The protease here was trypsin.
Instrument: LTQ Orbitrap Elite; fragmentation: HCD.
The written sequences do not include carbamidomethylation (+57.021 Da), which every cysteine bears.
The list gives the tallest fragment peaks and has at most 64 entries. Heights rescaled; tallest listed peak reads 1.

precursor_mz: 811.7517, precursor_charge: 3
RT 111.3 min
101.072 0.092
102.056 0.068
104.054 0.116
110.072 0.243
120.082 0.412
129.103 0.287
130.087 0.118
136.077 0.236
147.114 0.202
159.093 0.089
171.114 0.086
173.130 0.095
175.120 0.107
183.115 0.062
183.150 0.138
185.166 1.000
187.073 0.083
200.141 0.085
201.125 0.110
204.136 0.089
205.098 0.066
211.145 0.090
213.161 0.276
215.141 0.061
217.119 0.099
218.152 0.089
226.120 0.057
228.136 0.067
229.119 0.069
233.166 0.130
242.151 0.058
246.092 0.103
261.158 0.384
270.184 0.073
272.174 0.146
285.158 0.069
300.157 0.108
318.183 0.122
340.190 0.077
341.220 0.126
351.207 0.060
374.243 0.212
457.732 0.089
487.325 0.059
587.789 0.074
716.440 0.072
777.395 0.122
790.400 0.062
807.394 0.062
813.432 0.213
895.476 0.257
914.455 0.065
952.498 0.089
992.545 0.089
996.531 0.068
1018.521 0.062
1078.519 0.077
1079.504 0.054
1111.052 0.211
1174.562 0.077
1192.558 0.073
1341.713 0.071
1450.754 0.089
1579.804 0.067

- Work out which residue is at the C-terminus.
  Lysine, symbol K.

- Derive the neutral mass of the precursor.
  With 1.00728 as the proton mass, (m/z − 1.00728) × 3 = 2432.233 Da.

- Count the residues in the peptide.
  Residues: 22.

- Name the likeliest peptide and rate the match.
  VIGEMNPIESENKFETQIIGGK, almost certain

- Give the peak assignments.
  immonium Q (101.072); immonium E (102.056); immonium M (104.054); immonium F (120.082); y1-H2O (129.103); y1-NH3 (130.087); y1 (147.114); internal IG (171.114); internal PI-CO (183.150); a2 (185.166); internal GE (187.073); y2 (204.136); internal PI (211.145); b2 (213.161); internal IGG (228.136); internal QI (242.151); internal MN (246.092); y3 (261.158); b3 (270.184); internal IGE (300.157); internal PIE (340.190); internal IIGG (341.220); y4 (374.243); y5 (487.325); y7 (716.440); y14^2 (790.400); y16^2 (895.476); y17^2 (952.498); y9 (992.545); y20^2 (1111.052); y13 (1450.754); y14 (1579.804)

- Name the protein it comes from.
  Elongation factor G, mitochondrial (MEF1, Q5AL45), residues 574 to 595.

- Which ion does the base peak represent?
  m/z 185.166, ion a2, the first 2 residues (VI), charge 1+, minus CO.